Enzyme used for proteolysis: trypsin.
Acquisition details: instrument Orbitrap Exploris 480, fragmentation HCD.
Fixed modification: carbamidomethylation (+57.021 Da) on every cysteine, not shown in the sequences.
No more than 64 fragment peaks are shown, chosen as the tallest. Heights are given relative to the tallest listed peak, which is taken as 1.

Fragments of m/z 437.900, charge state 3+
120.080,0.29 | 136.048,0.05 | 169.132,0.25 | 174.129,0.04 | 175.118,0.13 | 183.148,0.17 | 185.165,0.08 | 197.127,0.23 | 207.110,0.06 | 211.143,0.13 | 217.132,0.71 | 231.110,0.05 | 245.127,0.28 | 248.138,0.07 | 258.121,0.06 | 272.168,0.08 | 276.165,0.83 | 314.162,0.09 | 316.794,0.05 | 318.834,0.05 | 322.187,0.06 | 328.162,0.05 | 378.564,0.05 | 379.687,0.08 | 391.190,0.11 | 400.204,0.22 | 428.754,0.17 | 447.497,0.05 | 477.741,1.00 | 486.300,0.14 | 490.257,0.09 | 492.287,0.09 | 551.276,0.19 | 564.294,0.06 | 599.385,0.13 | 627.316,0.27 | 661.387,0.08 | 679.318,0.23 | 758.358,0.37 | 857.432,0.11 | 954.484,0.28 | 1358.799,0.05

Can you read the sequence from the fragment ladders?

The precursor, m/z 437.900 with charge state 3+, has neutral mass 1310.678 Da.

y series (read from the C-terminus; start 19.018, water plus a proton):
y1 175.118: +156.100 = R
y2 276.165: +101.047 = T
y3 391.190: +115.025 = D
y4 490.257: +99.067 = V
y5 627.316: +137.059 = H
y6 758.358: +131.042 = M
y7 857.432: +99.074 = V
y8 954.484: +97.052 = P
From the end of the y ladder to the whole peptide (MH+): 357.20 = an unresolved gap

Putting the steps together: [gap 357.20]PVMHVDTR. This is not a full sequence.

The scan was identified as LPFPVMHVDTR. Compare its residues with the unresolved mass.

LPF weighs 357.205, for the gap of 357.20.
Its calculated mass is 1310.681 Da, and the precursor gives 1310.678.

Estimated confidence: 99%
Peak identities:
175.12 → y(1)+
276.17 → y(2)+
391.19 → y(3)+
490.26 → y(4)+
627.32 → y(5)+
314.16 → y(5)++
758.36 → y(6)+
379.69 → y(6)++
857.43 → y(7)+
954.48 → y(8)+
477.74 → y(8)++
551.28 → y(9)++
400.20 → y(10)+++
211.14 → b(2)+
183.15 → a(2)+
169.13 → int. PV-CO
197.13 → int. PV
217.13 → int. PF-CO
245.13 → int. PF
564.29 → int. PVMHV
679.32 → int. PVMHVD
120.08 → imm. F